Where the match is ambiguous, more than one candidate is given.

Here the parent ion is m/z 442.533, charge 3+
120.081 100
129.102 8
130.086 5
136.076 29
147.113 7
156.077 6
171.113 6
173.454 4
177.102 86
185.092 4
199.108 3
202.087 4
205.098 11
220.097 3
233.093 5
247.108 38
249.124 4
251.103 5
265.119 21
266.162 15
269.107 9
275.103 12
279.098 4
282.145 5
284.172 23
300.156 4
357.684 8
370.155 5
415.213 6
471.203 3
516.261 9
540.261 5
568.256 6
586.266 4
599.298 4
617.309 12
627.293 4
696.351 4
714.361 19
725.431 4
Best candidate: GFEYDPTTMHK
Probability: 0.99
Other possibilities: n/a
Modified residues: none
Chemical formula: C59H84N14O19S
Theoretical neutral mass: 1324.5758 Da
Protein match: ABC transporter, substrate-binding protein, family 5 (HMPREF0397_0075, D5RA40)
Protein positions: 483-493
Protein's organism: Fusobacterium nucleatum
Order not fixed by the main ion series: G1-F2, E3-D5
Identified fragments:
120.081: imm F
129.102: y1-H2O
130.086: y1-NH3
136.076: imm Y
147.113: y1
171.113: internal-PT-CO
177.102: a2
199.108: internal-PT
205.098: b2
251.103: internal-YD-CO
266.162: y2-H2O
269.107: internal-MH
279.098: internal-YD
284.172: y2
300.156: y5-H2O^2+
357.684: y6^2+
370.155: internal-TMH
415.213: y3
471.203: internal-TTMH
516.261: y4
568.256: internal-PTTMH
599.298: y5-H2O
617.309: y5
696.351: y6-H2O
714.361: y6

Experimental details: Organism(s): Fusobacterium nucleatum subsp. nucleatum ATCC 23726. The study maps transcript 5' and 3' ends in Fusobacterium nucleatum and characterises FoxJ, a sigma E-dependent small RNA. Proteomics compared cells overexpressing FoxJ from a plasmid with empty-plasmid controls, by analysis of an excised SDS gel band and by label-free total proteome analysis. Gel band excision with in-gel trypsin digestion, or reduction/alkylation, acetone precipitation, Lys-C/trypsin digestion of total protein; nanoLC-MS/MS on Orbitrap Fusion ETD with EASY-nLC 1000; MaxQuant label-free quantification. The sample: strain: ATCC 23726; material: cells; genome: NZ_CP028109.1. Proteolysis: trypsin. Spectra were recorded on Orbitrap Fusion using HCD fragmentation.